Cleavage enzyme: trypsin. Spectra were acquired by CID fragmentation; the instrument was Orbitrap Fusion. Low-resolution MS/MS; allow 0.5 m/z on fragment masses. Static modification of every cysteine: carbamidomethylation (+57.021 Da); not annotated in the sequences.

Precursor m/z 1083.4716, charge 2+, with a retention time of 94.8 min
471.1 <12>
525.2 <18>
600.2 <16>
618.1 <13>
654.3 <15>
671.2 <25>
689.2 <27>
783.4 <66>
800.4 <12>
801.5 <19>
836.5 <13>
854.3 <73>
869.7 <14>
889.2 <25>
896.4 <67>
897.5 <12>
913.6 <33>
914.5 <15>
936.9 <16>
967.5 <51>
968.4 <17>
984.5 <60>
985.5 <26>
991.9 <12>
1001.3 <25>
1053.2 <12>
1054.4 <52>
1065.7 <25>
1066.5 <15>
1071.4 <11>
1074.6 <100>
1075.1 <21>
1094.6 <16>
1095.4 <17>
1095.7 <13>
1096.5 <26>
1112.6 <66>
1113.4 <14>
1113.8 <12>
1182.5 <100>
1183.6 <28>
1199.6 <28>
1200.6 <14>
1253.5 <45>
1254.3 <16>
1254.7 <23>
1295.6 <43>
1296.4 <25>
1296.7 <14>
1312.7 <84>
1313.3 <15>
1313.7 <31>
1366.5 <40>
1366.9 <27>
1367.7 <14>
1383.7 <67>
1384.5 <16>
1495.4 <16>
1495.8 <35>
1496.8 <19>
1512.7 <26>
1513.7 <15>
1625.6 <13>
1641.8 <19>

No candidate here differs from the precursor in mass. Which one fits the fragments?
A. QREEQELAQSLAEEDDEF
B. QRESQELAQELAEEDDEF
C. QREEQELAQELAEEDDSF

A (QREEQELAQSLAEEDDEF). The b and y ions that match come to 23 for A, 15 for B and 11 for C.

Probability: 0.99
Labelled peaks: 525.2 y4, 654.3 y5, 671.2 b5, 783.4 y6, 800.4 b6, 854.3 y7, 896.4 b7-NH3, 897.5 b7-NH3 M+1, 913.6 b7, 914.5 b7 M+1, 967.5 y8 or b8-NH3, 984.5 b8, 985.5 b8 M+1, 1054.4 y9, 1074.6 p-H2O(2+), 1094.6 b9-H2O, 1112.6 b9, 1113.4 b9 M+1, 1182.5 y10, 1183.6 y10 M+1, 1199.6 b10, 1200.6 b10 M+1, 1253.5 y11, 1295.6 b11-NH3, 1312.7 b11, 1366.5 y12, 1383.7 b12, 1384.5 b12 M+1, 1495.8 y13, 1496.8 y13 M+1, 1512.7 b13, 1513.7 b13 M+1, 1641.8 b14